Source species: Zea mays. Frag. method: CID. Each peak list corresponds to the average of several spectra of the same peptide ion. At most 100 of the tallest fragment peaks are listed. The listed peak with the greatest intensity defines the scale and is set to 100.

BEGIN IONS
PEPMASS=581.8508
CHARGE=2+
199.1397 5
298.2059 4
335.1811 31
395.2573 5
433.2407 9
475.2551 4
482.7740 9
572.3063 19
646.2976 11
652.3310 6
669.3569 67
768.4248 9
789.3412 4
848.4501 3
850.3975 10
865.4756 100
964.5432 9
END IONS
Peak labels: [(865.4756, "y9"), (669.3569, "y7"), (335.1811, "y7^2"), (572.3063, "y6"), (482.7740, "y10^2"), (768.4248, "y8"), (964.5432, "y10"), (433.2407, "y9^2"), (652.3310, "y7-17"), (199.1397, "b2"), (395.2573, "b4"), (298.2059, "b3"), (475.2551, "y5"), (848.4501, "y9-17")]
Plausible peptides: {"VVVPVPPASAAR": "confident"}
Formula: C53H91N15O14
Calculated mass: 1161.6870 Da
Matched intensity: 92%
Order not fixed by the main ion series: A8-R12